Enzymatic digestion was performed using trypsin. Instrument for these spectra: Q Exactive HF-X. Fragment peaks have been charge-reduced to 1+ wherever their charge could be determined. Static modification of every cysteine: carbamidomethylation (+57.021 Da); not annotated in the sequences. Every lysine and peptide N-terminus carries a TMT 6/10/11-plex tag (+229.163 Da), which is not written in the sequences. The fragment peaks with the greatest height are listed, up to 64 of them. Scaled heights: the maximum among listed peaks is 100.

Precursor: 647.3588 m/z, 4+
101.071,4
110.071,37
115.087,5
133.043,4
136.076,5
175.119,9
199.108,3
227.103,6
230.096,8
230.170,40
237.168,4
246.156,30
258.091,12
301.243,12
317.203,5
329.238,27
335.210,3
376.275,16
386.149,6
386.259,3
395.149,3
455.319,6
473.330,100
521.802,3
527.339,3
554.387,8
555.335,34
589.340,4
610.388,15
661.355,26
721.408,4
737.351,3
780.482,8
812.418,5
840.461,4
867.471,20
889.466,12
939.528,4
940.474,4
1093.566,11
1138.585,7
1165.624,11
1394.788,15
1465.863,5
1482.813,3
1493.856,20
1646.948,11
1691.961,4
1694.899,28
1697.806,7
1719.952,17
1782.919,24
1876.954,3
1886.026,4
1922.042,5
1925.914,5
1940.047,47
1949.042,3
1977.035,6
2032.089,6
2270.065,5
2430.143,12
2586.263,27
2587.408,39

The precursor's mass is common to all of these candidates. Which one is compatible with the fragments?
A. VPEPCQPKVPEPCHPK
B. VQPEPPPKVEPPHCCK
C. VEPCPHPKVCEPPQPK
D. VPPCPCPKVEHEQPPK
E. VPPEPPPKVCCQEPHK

A

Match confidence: 0.99
Annotation: 101.07 = imm Q, 110.07 = imm H, 133.04 = imm C(cam), 199.11 = int. PE-CO, 227.10 = int. PE, 230.10 = int. PC-CO, 230.17 = intact tag, 237.17 = y2²⁺, 258.09 = int. PC, 301.24 = a1, 329.24 = b1, 376.28 = y1, 386.15 = int. PCQ, 395.15 = int. PCH, 455.32 = y2-H2O, 473.33 = y2, 527.34 = a3, 554.39 = int. PKV, 555.34 = b3, 610.39 = y3, 780.48 = int. PKVPE, 812.42 = b5, 840.46 = int. PCQPK, 867.47 = y5, 939.53 = int. PCQPKV, 940.47 = b6, 1093.57 = y7, 1394.79 = b8, 1465.86 = a9, 1493.86 = b9, 1646.95 = y10, 1691.96 = a11, 1719.95 = b11, 1949.04 = a13, 1977.04 = b13, 2032.09 = y13